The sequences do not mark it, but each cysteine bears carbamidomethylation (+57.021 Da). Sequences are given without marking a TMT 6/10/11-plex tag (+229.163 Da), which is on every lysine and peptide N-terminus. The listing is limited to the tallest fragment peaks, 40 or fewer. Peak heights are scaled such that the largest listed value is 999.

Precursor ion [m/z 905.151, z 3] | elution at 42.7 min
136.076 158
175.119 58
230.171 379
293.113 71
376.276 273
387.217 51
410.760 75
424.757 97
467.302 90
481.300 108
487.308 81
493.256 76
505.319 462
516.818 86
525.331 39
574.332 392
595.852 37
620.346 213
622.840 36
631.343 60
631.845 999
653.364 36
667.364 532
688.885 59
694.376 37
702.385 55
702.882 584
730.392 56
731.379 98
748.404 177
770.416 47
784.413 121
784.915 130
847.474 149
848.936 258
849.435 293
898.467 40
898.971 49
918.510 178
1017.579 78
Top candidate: KCTLADDAAYEVAVQDEK [99%]
Mods: only the fixed ones
Calculated monoisotopic mass: 2712.4249 Da
Share of listed intensity explained: 89%
Cleavages seen: 15 of 17
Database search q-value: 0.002
Source protein: Myosin-binding protein C, fast-type (Mybpc2, Q5XKE0)
Residues: 312-329
Organism: Mus musculus
Neutral mass: 2712.431 Da
Termini: one end was not made by the enzyme
Residues whose order the peaks leave open: K1-T3
Peak identities:
136.076 158 imm(Y)
175.119 58 n/a
230.171 379 tag ion
293.113 71 internal YE
376.276 273 y1+
387.217 51 n/a
410.760 75 n/a
424.757 97 b3++
467.302 90 n/a
481.300 108 b4++
487.308 81 y2-H2O+
493.256 76 n/a
505.319 462 y2+
516.818 86 b5++
525.331 39 n/a
574.332 392 b6++
595.852 37 n/a
620.346 213 y3+
622.840 36 b7-H2O++
631.343 60 n/a
631.845 999 b7++
653.364 36 n/a
667.364 532 b8++
688.885 59 n/a
694.376 37 n/a
702.385 55 n/a
702.882 584 b9++
730.392 56 y4-H2O+
731.379 98 y4-NH3+
748.404 177 y4+
770.416 47 n/a
784.413 121 b10++
784.915 130 b10++ M+1
847.474 149 y5+
848.936 258 b11++
849.435 293 b11++ M+1
898.467 40 b12++
898.971 49 b12++ M+1
918.510 178 y6+
1017.579 78 y7+

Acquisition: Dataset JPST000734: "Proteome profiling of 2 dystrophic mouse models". This sample is of Mus musculus origin. The sample was digested using trypsin. The instrument was Q Exactive, and the fragmentation method was HCD.